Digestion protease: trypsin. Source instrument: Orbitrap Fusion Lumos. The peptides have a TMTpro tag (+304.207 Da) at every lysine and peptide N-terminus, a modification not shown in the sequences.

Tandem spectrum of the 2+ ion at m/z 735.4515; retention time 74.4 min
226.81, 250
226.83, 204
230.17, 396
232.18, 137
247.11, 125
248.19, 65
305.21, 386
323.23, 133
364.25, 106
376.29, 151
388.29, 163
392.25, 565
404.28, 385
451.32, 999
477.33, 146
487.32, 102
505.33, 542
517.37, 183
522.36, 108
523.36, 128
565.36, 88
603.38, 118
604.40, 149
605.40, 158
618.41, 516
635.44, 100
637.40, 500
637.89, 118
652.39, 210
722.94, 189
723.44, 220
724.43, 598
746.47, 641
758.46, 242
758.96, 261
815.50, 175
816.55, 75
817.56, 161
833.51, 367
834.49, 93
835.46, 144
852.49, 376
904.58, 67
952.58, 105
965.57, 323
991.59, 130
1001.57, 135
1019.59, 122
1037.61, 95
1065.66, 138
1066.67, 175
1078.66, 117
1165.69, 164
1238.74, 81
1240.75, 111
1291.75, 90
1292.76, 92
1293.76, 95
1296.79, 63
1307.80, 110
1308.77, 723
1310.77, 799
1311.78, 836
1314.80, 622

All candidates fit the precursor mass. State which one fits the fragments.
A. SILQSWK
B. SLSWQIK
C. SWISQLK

Selected: A, SILQSWK. Matching the b and y ions to the spectrum gives 12 for A, 6 for B and 4 for C.

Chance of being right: 99%
Explained peaks:
ion	m/z
y_1 +K	451.32
y_2 +W	637.40
y_3 +S	724.43
y_4 +Q	852.49
y_5 +L	965.57
y_6 +I	1078.66
b_1 +S	392.25
b_2 +I	505.33
b_3 +L	618.41
b_4 +Q	746.47
b_5 +S	833.51
b_6 +W	1019.59
y_4-NH3	835.46
b_2-H2O	487.32
b_5-H2O	815.50
b_6-H2O	1001.57
a_1	364.25
a_2	477.33
a_6	991.59
cleaved tag	305.21